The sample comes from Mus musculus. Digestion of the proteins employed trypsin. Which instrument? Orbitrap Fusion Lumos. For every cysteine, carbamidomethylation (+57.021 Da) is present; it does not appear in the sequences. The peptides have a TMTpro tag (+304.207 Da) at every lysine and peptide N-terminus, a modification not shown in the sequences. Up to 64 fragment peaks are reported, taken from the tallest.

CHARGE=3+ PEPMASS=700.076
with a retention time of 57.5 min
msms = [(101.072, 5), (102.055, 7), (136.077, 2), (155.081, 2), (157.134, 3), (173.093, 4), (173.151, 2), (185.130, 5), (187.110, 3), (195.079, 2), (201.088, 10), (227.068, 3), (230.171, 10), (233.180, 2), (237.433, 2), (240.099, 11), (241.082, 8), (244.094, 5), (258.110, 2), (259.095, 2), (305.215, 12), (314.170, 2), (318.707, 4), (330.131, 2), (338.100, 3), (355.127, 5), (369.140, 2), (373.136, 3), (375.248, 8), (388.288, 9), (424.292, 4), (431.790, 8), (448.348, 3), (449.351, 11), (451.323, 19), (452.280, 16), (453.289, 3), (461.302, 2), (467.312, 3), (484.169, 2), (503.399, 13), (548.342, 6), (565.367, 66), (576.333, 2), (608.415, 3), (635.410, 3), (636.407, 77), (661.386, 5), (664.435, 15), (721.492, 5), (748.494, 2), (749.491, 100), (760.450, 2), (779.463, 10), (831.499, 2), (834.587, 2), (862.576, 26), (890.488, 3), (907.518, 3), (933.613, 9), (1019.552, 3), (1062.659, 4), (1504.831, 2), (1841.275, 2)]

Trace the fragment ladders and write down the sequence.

The uncharged mass of the precursor at m/z 700.076 (3+) is 2097.206 Da.

y ions in order from the C-terminus, measured from water plus a proton (19.018):
y1 451.323: +432.305 = K(+304.21)
y3 664.435: +213.112 = a gap that fits G + R, or N + V (order open)
y4 779.463: +115.028 = D
y5 907.518: +128.055 = Q
How far from the last y ion to MH+? 1190.70 = a gap, not read here

Series: b; read from: N-terminus; start: a proton (1.007):
b1 452.280: +451.273 = F with the terminal +304.21
b2 565.367: +113.087 = L/I
b3 636.407: +71.040 = A
b4 749.491: +113.084 = L/I
b5 862.576: +113.085 = L/I
b6 933.613: +71.037 = A
b7 1062.659: +129.046 = E

Between the cleavages of b 1062.659 and y 907.518, by the precursor mass: 129.04 = E

The steps fix FLALLAEEQD<213.112>K, where a mass stands for residues that they leave open. Mass does not tell L from I, so L stands for either.

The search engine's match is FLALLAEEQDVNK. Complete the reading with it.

The gap of 213.112 is VN, calculated 213.111.
Calculated mass 2097.197 Da; observed 2097.206 Da.

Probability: 99%
Fragment assignments: {"immonium Q": 101.072, "immonium E": 102.055, "int. LA-28": 157.134, "int. AE-28": 173.093, "int. LA": 185.130, "int. AE": 201.088, "int. EQ-18": 240.099, "int. EE-18": 241.082, "int. QD": 244.094, "int. EQ": 258.110, "int. EE": 259.095, "tag ion": 305.215, "int. LAE": 314.170, "int. AEE": 330.131, "int. EQD-18": 355.127, "int. EQD": 373.136, "a1": 424.292, "y1": 451.323, "b1": 452.280, "y2-17": 548.342, "b2": 565.367, "a3": 608.415, "b3": 636.407, "y3": 664.435, "a4": 721.492, "b4": 749.491, "y4": 779.463, "b5": 862.576, "y5-17": 890.488, "y5": 907.518, "b6": 933.613, "b7": 1062.659}